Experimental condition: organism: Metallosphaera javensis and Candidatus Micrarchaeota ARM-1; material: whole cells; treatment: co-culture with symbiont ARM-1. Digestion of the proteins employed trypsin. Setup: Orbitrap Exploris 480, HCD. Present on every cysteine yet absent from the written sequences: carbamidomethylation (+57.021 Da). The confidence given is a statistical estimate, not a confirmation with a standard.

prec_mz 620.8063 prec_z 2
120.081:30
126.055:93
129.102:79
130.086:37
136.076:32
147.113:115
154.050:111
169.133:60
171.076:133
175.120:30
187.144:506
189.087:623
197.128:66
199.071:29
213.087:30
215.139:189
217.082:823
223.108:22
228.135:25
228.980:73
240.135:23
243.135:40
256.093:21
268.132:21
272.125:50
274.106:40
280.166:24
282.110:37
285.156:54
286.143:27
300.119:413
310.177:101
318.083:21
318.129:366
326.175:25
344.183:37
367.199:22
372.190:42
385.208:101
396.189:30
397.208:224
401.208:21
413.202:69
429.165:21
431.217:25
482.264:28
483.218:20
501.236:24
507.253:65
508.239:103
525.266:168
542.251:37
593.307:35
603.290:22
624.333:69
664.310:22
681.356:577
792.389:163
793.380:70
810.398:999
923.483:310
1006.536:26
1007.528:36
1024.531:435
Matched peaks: 129.102: y1-18; 130.086: y1-17; 136.076: immonium Y; 147.113: y1; 187.144: internal TI-28; 189.087: a2; 197.128: internal TI-18; 199.071: b2-18; 215.139: internal TI; 217.082: b2; 228.135: internal VQ; 243.135: internal IE; 285.156: internal GVQ; 300.119: b3-18; 310.177: y2; 318.129: b3; 344.183: internal ETI; 372.190: internal GVQS; 397.208: y3; 413.202: b4-18; 431.217: b4; 507.253: y4-18; 508.239: y4-17; 525.266: y4; 542.251: b5-18; 624.333: y5; 681.356: y6; 792.389: y7-18; 793.380: y7-17; 810.398: y7; 923.483: y8; 1024.531: y9
Best match: SETIEGVQSYK
Match probability: 99%
Not ruled out: none
PTMs: none; Explained intensity: 84%; Bond coverage: 9 of 10; Precursor neutral mass: 1239.598 Da